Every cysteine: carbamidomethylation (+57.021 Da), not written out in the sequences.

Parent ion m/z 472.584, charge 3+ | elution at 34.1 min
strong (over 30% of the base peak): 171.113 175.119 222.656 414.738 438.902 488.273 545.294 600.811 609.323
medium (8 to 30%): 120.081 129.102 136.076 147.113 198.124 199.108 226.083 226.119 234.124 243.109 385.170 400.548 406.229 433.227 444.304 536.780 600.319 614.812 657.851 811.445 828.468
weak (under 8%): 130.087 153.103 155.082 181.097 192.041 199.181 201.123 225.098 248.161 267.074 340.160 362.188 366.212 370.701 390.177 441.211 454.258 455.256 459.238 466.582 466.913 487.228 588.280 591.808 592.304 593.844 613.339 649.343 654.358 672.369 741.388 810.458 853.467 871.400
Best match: TPQNFPTADLRR [near certain, 99%]
Chemical formula: C61H98N20O19
Backbone bonds with an ion: 8 of 11
Protein match: Plasminogen (plg, A0A8C4EPU0)
Precursor neutral mass: 1414.730 Da
Stretches of unproven order: T7-D9, L10-R11
Fragment annotation:
Imm-F	120.081
a2	171.113
y1	175.119
b2-18	181.097
int PQ-28	198.124
b2	199.108
y3^2	222.656
int PQ	226.119
int QN	243.109
int PQN	340.160
y6^2	366.212
int PTAD	385.170
int QNF	390.177
y7-17^2	406.229
y7^2	414.738
y11^3	438.902
b4	441.211
y3	444.304
p-18^3	466.582
p-17^3	466.913
int PQNF	487.228
y8^2	488.273
y9-17^2	536.780
y9^2	545.294
b5	588.280
y10-18^2	600.319
y10-17^2	600.811
y10^2	609.323
y5-17	613.339
int PTADLR	654.358
y11^2	657.851
y7-18	810.458
y7-17	811.445
y7	828.468

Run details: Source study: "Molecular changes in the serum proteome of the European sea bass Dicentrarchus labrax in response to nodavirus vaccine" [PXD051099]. The biological source of the sample is Dicentrarchus labrax. The sample: material: blood serum. The digestion used trypsin. Measured on Orbitrap Exploris 480.